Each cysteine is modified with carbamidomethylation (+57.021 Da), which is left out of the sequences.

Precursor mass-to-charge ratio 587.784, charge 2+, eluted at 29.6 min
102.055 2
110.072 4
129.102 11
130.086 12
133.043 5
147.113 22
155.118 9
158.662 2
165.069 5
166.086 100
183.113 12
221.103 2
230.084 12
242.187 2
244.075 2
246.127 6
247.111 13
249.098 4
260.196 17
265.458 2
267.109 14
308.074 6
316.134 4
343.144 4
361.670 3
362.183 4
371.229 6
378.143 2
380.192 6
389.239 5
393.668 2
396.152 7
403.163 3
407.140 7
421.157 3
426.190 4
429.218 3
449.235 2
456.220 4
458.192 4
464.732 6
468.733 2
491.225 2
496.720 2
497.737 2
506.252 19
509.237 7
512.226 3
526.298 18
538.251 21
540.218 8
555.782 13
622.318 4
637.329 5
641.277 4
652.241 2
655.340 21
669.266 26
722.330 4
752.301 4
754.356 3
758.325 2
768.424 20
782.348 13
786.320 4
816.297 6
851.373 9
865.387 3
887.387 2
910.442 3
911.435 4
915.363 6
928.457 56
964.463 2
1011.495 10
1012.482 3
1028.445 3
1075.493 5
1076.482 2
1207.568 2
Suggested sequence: VM[Oxidation]CIEHEIK
ID confidence: 99%
Not ruled out: none
Modified residues: oxidation on M2
Formula: C49H83N13O16S2
Theoretical neutral mass: 1173.5522 Da
Share of listed intensity explained: 62%
From protein: Signal transducer and activator of transcription 1-alpha/beta (STAT1, P42224)
Protein positions: 153-161
Measured neutral mass: 1173.553 Da
Ions assigned: 102.06 (immonium E), 110.07 (immonium H), 129.10 (y1-H2O), 130.09 (y1-NH3), 133.04 (immonium C(cam)), 147.11 (y1), 183.11 (b2-CH4SO), 242.19 (y2-H2O), 247.11 (b2), 249.10 (int(EH-H2O)), 260.20 (y2), 267.11 (int(EH)), 308.07 (int(M[Oxidation]C)), 343.14 (b3-CH4SO), 362.18 (int(IEH-H2O)), 371.23 (y3-H2O), 378.14 (int(EHE-H2O)), 380.19 (int(IEH)), 389.24 (y3), 393.67 (b6²⁺), 396.15 (int(EHE)), 403.16 (int(CIE)), 407.14 (b3), 421.16 (int(M[Oxidation]CI)), 456.22 (y7-NH3²⁺), 458.19 (b7²⁺), 464.73 (y7²⁺), 506.25 (y8-CH4SO²⁺), 509.24 (int(IEHE)), 526.30 (y4), 538.25 (y8²⁺), 555.78 (precursor-CH4SO²⁺), 637.33 (y5-H2O), 655.34 (y5), 722.33 (b6-CH4SO), 768.42 (y6), 786.32 (b6), 851.37 (b7-CH4SO), 910.44 (y7-H2O), 911.44 (y7-NH3), 915.36 (b7), 928.46 (y7), 1011.50 (y8-CH4SO), 1028.45 (b8), 1075.49 (y8)

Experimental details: Proteins were cut into peptides with trypsin. Note that the data were acquired on Q Exactive with HCD fragmentation.